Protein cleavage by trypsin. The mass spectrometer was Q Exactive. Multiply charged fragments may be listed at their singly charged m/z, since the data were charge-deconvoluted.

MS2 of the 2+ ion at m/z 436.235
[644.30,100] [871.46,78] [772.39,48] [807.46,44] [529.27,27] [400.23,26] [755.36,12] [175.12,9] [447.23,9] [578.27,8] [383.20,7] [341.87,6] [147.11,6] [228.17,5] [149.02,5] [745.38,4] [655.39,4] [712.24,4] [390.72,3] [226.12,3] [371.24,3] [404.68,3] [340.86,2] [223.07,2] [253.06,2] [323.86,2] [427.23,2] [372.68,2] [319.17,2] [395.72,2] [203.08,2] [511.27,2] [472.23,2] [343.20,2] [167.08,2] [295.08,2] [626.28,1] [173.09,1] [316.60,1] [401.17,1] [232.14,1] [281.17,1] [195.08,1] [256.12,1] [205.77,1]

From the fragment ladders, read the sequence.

The precursor is at m/z 436.235, its charge is 2+, and its neutral mass is 870.455 Da.

From the C-terminus, the y series, with water plus one proton (19.018) as its origin:
y1 175.12: +156.10 = R
y3 400.23: +225.11 = a gap that fits P + Q (order open)
y4 529.27: +129.04 = E
y5 644.30: +115.03 = D
y6 772.39: +128.09 = K
Gap from the last y ion to MH+: 99.07 = V

b ions read from the N-terminal end; the starting point is a proton (1.007):
b2 228.17: +227.16 = a gap that fits K + V (order open)
b3 343.20: +115.03 = D

Reading, N- to C-terminus: VKDE{225.11}R (unresolved stretches are given as masses).

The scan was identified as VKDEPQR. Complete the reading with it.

225.11 Da is PQ, whose residues add up to 225.111.
Calculated mass 870.456 Da; observed 870.455 Da.

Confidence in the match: 0.99
Marked peaks:
- 175.12: y1
- 226.12: int. PQ
- 228.17: b2
- 343.20: b3
- 383.20: y3-NH3
- 400.23: y3
- 427.23: precursor-H2O^2
- 511.27: y4-H2O
- 529.27: y4
- 626.28: y5-H2O
- 644.30: y5
- 755.36: y6-NH3
- 772.39: y6
- 871.46: precursor